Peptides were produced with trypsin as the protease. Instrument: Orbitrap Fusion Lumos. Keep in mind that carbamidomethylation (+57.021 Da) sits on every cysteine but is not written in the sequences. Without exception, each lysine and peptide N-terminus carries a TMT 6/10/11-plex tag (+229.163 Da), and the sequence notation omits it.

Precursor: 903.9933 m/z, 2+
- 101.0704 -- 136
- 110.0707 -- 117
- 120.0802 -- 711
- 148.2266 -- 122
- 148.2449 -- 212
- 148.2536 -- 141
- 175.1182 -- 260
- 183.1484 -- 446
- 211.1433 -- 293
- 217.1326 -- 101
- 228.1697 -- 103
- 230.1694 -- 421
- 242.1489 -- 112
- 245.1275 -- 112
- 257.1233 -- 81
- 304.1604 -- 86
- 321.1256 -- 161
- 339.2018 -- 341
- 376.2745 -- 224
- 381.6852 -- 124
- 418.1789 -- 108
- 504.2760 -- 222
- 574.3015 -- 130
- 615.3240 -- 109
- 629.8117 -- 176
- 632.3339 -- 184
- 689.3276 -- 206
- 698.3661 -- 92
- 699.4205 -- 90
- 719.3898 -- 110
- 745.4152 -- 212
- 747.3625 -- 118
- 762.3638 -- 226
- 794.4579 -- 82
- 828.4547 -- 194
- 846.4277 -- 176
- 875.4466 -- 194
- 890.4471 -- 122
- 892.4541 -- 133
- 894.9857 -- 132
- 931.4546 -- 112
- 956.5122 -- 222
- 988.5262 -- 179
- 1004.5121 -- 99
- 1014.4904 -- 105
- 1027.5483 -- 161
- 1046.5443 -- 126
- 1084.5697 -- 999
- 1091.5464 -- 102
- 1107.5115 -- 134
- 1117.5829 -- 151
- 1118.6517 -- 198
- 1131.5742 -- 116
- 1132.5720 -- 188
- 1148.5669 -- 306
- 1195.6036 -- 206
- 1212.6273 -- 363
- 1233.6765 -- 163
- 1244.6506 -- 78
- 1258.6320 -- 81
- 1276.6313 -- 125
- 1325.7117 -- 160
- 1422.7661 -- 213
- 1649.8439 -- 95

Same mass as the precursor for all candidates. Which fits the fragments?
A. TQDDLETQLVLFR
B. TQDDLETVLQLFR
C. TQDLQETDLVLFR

B, which is TQDDLETVLQLFR. Count the b and y ions that match: 6 for A, 8 for B and 3 for C.

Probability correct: 0.99
Interpreted peaks:
  175.1182 y1+ +R
  1118.6517 y9+
  1233.6765 y10+ +D
  574.3015 b3+ +TQD
  689.3276 b4+ +D
  931.4546 b6+ +LE
  1131.5742 b8+ +TV
  1244.6506 b9+ +L
  1014.4904 b7-H2O+
  894.9857 parent-H2O++
  101.0704 imm. Q
  120.0802 imm. F
  230.1694 whole tag